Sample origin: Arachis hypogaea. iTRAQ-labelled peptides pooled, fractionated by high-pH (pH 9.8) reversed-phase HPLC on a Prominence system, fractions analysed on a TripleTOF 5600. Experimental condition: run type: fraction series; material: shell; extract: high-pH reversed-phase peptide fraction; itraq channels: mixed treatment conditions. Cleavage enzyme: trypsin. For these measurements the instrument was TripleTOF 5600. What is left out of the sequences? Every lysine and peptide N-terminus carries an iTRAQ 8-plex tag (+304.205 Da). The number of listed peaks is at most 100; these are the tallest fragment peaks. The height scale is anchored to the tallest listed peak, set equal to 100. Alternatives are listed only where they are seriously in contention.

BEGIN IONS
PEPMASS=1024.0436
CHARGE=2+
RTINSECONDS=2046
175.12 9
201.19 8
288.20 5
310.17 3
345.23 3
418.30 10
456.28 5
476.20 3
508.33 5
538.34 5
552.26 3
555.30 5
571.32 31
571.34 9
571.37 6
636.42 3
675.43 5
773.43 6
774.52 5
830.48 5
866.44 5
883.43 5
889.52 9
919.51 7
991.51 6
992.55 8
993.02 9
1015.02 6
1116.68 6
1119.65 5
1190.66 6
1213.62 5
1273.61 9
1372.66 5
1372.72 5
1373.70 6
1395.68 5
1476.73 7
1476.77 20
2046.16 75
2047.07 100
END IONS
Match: IGSLVDVQSSADPEGLR
Confidence: 99%
Mods: only the fixed ones
Elemental formula: C80[13C]7H147N24[15N]O31
Mass error: -8.5 ppm
Matched intensity: 25%
Cleavages seen: 8 of 16
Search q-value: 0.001
Fragment matches: 175.12 (y1), 288.20 (y2), 345.23 (y3), 418.30 (b1), 571.32 (y5), 675.43 (b4), 774.52 (b5), 889.52 (b6), 1273.61 (y12), 1372.66 (y13), 1476.77 (b12)